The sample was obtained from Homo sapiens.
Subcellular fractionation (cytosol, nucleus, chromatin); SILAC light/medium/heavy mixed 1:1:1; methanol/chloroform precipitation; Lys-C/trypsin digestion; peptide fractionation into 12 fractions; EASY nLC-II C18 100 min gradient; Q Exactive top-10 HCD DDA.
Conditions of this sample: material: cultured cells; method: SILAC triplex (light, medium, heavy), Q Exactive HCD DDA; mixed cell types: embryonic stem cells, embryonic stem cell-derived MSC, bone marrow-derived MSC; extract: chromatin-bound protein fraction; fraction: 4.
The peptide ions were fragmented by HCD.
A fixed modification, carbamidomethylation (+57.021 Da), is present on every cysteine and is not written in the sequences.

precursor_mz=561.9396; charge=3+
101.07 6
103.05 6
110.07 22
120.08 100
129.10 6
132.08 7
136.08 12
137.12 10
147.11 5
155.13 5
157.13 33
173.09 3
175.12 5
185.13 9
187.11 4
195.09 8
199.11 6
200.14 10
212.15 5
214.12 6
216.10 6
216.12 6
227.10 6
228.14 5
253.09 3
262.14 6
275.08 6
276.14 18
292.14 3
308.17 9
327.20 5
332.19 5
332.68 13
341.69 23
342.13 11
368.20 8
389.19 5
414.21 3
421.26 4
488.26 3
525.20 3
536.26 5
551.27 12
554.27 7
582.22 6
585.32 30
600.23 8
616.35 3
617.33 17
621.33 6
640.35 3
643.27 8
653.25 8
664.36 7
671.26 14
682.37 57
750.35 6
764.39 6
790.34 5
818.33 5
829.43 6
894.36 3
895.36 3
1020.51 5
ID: ALPEDGGSGAFPPGHFK
Probability: 90%
Also possible: none close
Theoretical neutral mass: 1682.8053 Da
Error: -4.9 ppm
Matched intensity: 57%
Backbone bonds with an ion: 8 of 16
Taxon: Homo sapiens
Observed mass: 1682.797 Da
Order taken from the database: A1-L2, P3-G6, G7-A10, H15-F16
Labelled peaks: 147.11 -> y1, 216.12 -> y3++, 488.26 -> y4, 585.32 -> y5, 682.37 -> y6, 341.69 -> y6++, 829.43 -> y7, 551.27 -> y11++, 750.35 -> y15++, 185.13 -> b2, 129.10 -> y1-H2O, 414.21 -> y3-NH3, 157.13 -> a2, 195.09 -> int(GH), 199.11 -> int(PE-CO), 216.10 -> int(SGA), 227.10 -> int(PE), 292.14 -> int(PGH), 342.13 -> int(PED), 389.19 -> int(PPGH), 536.26 -> int(PPGHF), 110.07 -> immonium H, 120.08 -> immonium F